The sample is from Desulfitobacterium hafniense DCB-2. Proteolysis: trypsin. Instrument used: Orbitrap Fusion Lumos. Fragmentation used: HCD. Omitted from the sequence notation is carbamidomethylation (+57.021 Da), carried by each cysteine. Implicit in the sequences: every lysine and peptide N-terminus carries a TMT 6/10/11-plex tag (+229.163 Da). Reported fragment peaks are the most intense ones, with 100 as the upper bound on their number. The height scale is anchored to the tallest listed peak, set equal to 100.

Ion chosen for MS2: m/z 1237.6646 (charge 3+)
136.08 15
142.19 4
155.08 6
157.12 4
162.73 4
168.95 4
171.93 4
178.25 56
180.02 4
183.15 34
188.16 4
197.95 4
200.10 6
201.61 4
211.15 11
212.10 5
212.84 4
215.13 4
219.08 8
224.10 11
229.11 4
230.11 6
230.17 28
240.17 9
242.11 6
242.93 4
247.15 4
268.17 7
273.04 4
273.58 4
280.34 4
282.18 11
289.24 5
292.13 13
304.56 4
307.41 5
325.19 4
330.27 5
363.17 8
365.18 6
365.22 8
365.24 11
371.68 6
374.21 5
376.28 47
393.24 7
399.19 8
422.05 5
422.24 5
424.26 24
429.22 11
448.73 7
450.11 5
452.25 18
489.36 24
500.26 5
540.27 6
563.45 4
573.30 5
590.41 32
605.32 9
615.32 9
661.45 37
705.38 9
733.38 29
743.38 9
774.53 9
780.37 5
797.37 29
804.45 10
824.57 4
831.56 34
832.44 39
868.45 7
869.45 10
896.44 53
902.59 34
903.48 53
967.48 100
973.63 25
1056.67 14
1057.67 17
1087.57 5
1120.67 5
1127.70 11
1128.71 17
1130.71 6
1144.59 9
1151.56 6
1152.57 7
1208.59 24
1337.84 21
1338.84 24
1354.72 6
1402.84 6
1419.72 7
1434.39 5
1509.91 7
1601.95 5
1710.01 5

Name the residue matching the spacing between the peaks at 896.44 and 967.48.
The difference is 71.04, which corresponds to alanine (A), residue mass 71.04.

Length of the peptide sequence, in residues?
A total of 32 residues.

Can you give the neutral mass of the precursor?
3709.972 Da, from (m/z − 1.00728) × 3.

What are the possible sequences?
YM[Oxidation]EQVAPSGPIYQAGTLSGNPLAM[Oxidation]AAGLATLK, confident, 99%

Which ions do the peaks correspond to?
136.08 [Y immonium] | 200.10 [int AAG] | 212.10 [int AGT-H2O] | 224.10 [int PSG-H2O] | 230.11 [int AGT] | 230.17 [tag ion] | 242.11 [int PSG] | 268.17 [int VAP] | 282.18 [int PLA] | 325.19 [int NPL] | 363.17 [int YQA] | 365.24 [a1] | 374.21 [int PIY] | 376.28 [y1] | 393.24 [b1] | 429.22 [int PLAM[Oxidation]] | 452.25 [int PSGPI] | 489.36 [y2] | 500.26 [int PLAM[Oxidation]A] | 540.27 [b2] | 573.30 [int PIYQA] | 590.41 [y3] | 605.32 [b3-CH4SO] | 615.32 [int PSGPIY] | 661.45 [y4] | 733.38 [b4-CH4SO] | 774.53 [y5] | 797.37 [b4] | 831.56 [y6] | 832.44 [b5-CH4SO] | 868.45 [a5] | 896.44 [b5] | 902.59 [y7] | 903.48 [b6-CH4SO] | 967.48 [b6] | 973.63 [y8] | 1056.67 [y9-CH4SO] | 1057.67 [y9-CH4SO isotope] | 1087.57 [b8-CH4SO] | 1120.67 [y9] | 1127.70 [y10-CH4SO] | 1144.59 [b9-CH4SO] | 1151.56 [b8] | 1152.57 [b8 isotope] | 1208.59 [b9] | 1337.84 [y12-CH4SO] | 1338.84 [y12-CH4SO isotope]

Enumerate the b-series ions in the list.
b1, b2, b4, b5, b6, b8 and b9.

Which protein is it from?
Glutamate-1-semialdehyde 2,1-aminomutase (hemL, B8G2L6), residues 286 to 317.

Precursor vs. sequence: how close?
The m/z calculates to 1237.6561, so the error is +6.9 ppm.

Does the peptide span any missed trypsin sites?
Zero missed sites.